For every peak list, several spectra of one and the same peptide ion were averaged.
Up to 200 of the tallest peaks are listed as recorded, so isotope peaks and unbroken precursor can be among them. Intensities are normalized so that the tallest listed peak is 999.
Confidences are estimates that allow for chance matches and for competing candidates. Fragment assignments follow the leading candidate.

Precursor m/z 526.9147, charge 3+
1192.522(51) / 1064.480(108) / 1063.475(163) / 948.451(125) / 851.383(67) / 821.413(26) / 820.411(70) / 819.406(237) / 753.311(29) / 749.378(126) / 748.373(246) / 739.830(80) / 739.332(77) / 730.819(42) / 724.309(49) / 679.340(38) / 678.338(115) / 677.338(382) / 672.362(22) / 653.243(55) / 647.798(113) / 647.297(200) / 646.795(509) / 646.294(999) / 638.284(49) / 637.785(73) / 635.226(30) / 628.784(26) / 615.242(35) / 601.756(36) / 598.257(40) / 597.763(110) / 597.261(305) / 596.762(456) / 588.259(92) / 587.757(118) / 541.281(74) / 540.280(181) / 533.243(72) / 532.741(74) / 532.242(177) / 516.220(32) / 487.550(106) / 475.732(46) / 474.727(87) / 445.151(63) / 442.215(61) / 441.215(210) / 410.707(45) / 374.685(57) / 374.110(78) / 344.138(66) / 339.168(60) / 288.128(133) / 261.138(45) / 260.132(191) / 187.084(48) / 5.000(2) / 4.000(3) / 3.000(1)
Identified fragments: 260.13 [a2], 261.14 [a2 13C], 288.13 [b2], 339.17 [y5++], 344.14 [int. VED], 374.11 [int. EDE], 374.69 [y6++], 441.22 [y3], 442.22 [y3 13C], 445.15 [int. EDEA], 474.73 [y8++], 532.24 [y9++], 532.74 [y9++ 13C], 533.24 [y9++ 13C2], 540.28 [y4], 541.28 [y4 13C], 587.76 [y10-H2O++], 588.26 [y10-H2O++ 13C], 596.76 [y10++], 597.26 [y10++ 13C], 597.76 [y10++ 13C2], 598.26 [y10++ 13C3], 637.79 [y11-NH3++], 638.28 [y11-NH3++ 13C], 646.29 [y11++], 646.80 [y11++ 13C], 647.30 [y11++ 13C2], 647.80 [y11++ 13C3], 677.34 [y5], 678.34 [y5 13C], 679.34 [y5 13C2], 730.82 [y12-NH3++], 739.33 [y12++], 739.83 [y12++ 13C], 748.37 [y6], 749.38 [y6 13C], 819.41 [y7], 820.41 [y7 13C], 821.41 [y7 13C2], 948.45 [y8], 1063.48 [y9], 1064.48 [y9 13C], 1192.52 [y10]
Candidate peptides:
  TWVEDEAAHVHER, secure, 99%
Modifications: none; Share of listed intensity explained: 91%

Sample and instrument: Species sampled: Zea mays. MS2 fragmentation method: CID.